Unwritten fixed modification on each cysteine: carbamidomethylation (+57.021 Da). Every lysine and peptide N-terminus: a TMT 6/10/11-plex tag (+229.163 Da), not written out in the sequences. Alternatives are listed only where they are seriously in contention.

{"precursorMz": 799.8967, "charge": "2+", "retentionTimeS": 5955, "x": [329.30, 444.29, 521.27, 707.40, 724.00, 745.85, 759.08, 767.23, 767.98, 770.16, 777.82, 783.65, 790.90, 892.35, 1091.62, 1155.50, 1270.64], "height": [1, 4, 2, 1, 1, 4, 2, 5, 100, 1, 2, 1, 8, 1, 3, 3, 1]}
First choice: VDAMM(ox)VGEFAQR (confidence 0.50) / VDAM(ox)MVGEFAQR (confidence 0.40)
Protein: Histidine kinase (PAPYR_703, A0ABQ8UZ95) | Protein positions: 420-431 | Species: Paratrimastix pyriformis | Measured neutral mass: 1597.779 Da
Matched peaks for the first candidate:
ion	m/z
b(1)	329.30
b(2)	444.29
y(4)	521.27
y(6)	707.40
prec-H2O++	790.90
y(10)	1155.50

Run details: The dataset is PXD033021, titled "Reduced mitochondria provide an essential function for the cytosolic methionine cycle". Organism of origin: Paratrimastix pyriformis. Protein digestion was performed with trypsin. MS instrument: Orbitrap Fusion | fragmentation: CID. The fragment scans are low resolution (about ±0.5 m/z).